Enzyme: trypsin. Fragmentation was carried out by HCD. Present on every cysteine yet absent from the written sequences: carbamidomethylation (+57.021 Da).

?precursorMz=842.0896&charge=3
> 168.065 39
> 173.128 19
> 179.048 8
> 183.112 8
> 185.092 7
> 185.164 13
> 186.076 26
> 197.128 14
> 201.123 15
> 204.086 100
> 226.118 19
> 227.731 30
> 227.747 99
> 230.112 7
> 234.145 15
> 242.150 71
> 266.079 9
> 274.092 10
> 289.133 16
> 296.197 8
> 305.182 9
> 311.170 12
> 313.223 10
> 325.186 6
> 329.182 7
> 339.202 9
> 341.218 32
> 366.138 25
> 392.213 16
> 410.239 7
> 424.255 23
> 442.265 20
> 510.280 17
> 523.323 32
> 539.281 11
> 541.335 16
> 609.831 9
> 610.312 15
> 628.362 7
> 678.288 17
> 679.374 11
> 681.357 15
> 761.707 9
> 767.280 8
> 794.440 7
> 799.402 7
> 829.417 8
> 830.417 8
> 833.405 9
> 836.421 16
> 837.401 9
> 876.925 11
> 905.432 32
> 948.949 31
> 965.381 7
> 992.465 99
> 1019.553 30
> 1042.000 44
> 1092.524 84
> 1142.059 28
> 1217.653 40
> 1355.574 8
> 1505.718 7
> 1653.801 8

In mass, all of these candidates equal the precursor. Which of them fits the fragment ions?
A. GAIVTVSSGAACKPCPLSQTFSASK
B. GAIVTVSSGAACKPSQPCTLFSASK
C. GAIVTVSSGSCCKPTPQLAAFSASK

Which one? C, GAIVTVSSGSCCKPTPQLAAFSASK. Matched b and y ions by option: 16 for A, 16 for B and 23 for C.

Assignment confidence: almost certain, 99%
Fragment assignments:
mz,ion
173.128,VT-CO internal
183.112,VT-H2O internal
201.123,VT internal
226.118,PQ internal
234.145,y2
242.150,b3
289.133,CK internal
305.182,y3
313.223,a4
339.202,PQL internal
341.218,b4
392.213,y4
410.239,PQLA internal
424.255,b5-H2O
442.265,b5
510.280,y10^2+
523.323,b6-H2O
539.281,y5
541.335,b6
628.362,b7
681.357,y7
761.707,y22^3+
794.440,y8
799.402,y23^3+
833.405,y15^2+
836.421,p-NH3^3+
876.925,y16^2+
905.432,y17^2+
948.949,y18^2+
992.465,y19^2+
1019.553,y10
1042.000,y20^2+
1092.524,y21^2+
1142.059,y22^2+
1217.653,y12
1505.718,b15